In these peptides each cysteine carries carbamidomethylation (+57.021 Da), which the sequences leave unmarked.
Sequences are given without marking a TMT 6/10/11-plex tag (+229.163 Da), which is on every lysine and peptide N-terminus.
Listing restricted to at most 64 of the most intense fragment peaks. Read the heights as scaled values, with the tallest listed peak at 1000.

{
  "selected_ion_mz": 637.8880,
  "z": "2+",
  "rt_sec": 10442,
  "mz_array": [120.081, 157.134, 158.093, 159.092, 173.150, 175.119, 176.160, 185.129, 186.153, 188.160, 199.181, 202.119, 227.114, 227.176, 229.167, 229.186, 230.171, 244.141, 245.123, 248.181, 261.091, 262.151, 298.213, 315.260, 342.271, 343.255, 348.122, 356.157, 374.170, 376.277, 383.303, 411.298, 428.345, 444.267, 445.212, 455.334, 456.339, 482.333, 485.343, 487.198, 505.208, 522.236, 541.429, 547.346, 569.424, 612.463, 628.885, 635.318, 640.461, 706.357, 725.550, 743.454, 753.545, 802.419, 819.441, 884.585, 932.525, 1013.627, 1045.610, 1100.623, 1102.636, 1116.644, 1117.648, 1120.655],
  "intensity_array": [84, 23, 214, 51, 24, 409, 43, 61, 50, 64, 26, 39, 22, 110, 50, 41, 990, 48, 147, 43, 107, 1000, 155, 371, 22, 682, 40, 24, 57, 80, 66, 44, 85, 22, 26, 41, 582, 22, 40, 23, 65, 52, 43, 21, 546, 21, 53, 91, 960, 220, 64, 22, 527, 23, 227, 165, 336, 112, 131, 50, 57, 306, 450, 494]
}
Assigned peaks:
  157.134 internal LA-CO
  158.093 y1-NH3
  175.119 y1
  185.129 internal LA
  199.181 internal LL-CO
  227.176 internal LL
  230.171 whole tag
  244.141 y2-H2O
  245.123 y2-NH3
  261.091 internal ME
  262.151 y2
  298.213 internal LLA
  315.260 a1
  343.255 b1
  348.122 internal MES
  374.170 y3-NH3
  411.298 internal LLAL
  428.345 a2
  445.212 internal ALME
  456.339 b2
  505.208 y4-NH3
  522.236 y4
  541.429 a3
  569.424 b3
  612.463 a4
  628.885 prec-H2O^2+
  635.318 y5
  640.461 b4
  706.357 y6
  725.550 a5
  753.545 b5
  802.419 y7-NH3
  819.441 y7
  884.585 b6
  932.525 y8
  1013.627 b7
Proposed sequence: LLLALMESR (tentative) / LLLAIMESR (tentative)
Mass alone cannot separate the I and L versions.
Observed mass: 1273.761 Da

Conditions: The biological source of the sample is Homo sapiens. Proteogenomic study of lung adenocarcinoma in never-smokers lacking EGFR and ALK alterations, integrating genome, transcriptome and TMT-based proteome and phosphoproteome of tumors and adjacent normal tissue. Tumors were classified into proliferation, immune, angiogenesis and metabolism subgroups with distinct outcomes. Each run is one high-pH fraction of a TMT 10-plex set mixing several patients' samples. Recorded for this sample: material: lung tissue; clinical group: never-smoker lung adenocarcinoma without EGFR or ALK alteration; extract: tryptic peptides, high-pH reversed-phase fraction, global proteome; fraction: 11. Enzyme used for proteolysis: trypsin. Setup: Q Exactive, HCD.